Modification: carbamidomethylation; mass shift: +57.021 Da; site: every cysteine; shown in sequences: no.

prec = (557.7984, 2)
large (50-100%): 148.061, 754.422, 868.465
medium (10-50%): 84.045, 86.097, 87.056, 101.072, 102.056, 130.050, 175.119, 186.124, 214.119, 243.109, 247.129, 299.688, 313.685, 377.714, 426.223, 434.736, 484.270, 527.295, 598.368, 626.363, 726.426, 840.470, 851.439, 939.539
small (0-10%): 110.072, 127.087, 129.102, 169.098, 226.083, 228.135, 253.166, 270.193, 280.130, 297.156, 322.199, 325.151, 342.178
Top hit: LREQVQNVE, confident
Modified residues: none; Mass error: +4.0 ppm; Intensity explained: 85%; Bond coverage: 6 of 8; Residues the ladder does not order: L1-R2, E3-Q4
Ions assigned: y1 (148.061), y2 (247.129), b2 (270.193), b4 (527.295), b5 (626.363), b5²⁺ (313.685), b6 (754.422), b6²⁺ (377.714), b7 (868.465), b7²⁺ (434.736), b8²⁺ (484.270), y1-H2O (130.050), b2-NH3 (253.166), b7-NH3 (851.439), b7-NH3²⁺ (426.223), a5 (598.368), a6 (726.426), a7 (840.470), internal-NV-CO (186.124), internal-NV (214.119), internal-QV (228.135), internal-QN (243.109), internal-VQN (342.178), Imm-E-H2O (84.045), Imm-L/I (86.097), Imm-N (87.056), Imm-Q (101.072), Imm-E (102.056)

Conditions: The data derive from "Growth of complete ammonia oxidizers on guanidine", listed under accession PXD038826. Sample origin: Candidatus Nitrospira inopinata. Peptides were produced with trypsin as the protease. Instrument = Q Exactive HF; fragmentation = HCD.